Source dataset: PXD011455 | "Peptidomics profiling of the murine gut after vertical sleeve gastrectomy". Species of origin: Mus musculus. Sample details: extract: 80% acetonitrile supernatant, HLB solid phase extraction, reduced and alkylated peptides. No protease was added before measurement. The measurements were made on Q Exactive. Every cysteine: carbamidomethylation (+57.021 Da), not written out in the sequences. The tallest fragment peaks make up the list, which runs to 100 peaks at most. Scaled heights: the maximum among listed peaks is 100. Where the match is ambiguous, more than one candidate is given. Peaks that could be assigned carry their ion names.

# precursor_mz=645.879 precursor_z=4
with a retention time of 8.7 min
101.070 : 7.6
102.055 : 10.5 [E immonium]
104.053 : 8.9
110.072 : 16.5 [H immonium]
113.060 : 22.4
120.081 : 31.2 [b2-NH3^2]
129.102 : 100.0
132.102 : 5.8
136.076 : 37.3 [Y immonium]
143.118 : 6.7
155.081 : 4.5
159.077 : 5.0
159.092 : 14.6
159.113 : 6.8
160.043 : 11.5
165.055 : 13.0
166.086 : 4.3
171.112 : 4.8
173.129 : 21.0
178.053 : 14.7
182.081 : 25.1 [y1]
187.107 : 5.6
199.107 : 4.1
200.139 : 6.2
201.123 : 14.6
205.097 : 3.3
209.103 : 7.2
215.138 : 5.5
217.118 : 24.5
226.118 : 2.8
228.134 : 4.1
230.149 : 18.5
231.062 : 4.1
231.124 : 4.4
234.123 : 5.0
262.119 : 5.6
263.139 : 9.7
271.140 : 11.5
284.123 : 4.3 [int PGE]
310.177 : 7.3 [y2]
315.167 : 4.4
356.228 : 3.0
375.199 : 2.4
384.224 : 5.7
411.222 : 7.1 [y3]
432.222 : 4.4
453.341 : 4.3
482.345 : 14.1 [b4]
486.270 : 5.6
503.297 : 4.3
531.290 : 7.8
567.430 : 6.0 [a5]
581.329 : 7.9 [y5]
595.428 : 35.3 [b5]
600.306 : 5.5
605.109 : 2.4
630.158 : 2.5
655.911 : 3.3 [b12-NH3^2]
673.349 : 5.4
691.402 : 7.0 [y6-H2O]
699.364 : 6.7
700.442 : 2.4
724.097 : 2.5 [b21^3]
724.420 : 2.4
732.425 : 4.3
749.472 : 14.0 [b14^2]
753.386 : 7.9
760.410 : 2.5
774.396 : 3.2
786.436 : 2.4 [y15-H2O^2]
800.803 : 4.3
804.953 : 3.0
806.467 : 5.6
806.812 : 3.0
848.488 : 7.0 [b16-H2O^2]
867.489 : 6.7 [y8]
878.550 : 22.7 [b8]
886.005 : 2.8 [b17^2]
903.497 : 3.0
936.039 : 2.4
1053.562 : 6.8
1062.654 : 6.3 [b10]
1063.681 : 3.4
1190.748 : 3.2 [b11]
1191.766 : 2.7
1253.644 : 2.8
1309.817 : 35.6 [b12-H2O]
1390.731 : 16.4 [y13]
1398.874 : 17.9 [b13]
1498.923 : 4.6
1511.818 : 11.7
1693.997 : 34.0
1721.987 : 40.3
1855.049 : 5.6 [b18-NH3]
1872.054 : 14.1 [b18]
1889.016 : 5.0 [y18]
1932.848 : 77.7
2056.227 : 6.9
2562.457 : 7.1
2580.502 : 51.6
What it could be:
  VRLLLPGELAKHAVSEGTKAVTKY, very high, 99%
Theoretical neutral mass: 2579.4799 Da
Explained intensity: 33%
Neutral mass: 2579.487 Da